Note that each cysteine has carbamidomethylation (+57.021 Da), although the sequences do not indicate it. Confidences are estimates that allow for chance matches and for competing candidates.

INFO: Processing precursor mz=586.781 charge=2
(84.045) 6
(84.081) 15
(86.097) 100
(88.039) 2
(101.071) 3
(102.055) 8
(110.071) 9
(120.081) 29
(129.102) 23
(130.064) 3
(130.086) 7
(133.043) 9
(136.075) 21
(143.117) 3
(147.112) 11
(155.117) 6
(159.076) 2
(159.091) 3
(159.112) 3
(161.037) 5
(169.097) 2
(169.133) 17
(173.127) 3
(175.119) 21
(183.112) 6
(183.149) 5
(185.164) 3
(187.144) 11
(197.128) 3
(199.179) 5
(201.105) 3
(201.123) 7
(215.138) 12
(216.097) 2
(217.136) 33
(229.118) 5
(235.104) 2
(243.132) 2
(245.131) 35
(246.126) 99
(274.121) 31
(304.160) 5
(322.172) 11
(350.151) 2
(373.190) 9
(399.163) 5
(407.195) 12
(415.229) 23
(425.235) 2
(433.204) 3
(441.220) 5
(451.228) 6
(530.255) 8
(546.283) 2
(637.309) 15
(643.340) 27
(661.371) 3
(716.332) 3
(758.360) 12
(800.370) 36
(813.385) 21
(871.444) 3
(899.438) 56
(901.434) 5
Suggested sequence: CIVYWFER (confidence 99%)
Chemical formula: C56H77N13O13S
Calculated monoisotopic mass: 1171.5485 Da
Bond coverage: 6 of 7
Source protein: Motile sperm domain-containing protein 2 (A0A7M6UF45)
Organism: Nasonia vitripennis
Measured neutral mass: 1171.547 Da
Order taken from the database: C1-I2
Fragment annotation: {"y1 +R": 175.119, "y2 +E": 304.160, "y3 +F": 451.228, "y4 +W": 637.309, "y5 +Y": 800.370, "y6 +V": 899.438, "b2 +CI": 274.121, "b3 +V": 373.190, "y6-H2O^2": 441.220, "a1": 133.043, "a2": 246.126, "int YW": 350.151, "imm E-H2O": 84.045, "imm L/I": 86.097, "imm E": 102.055, "imm F": 120.081, "imm Y": 136.075, "imm W": 159.091}

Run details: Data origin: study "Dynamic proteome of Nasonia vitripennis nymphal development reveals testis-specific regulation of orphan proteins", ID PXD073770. The sample was taken from Nasonia vitripennis. Digestion enzyme: trypsin. For these measurements the instrument was Q Exactive HF.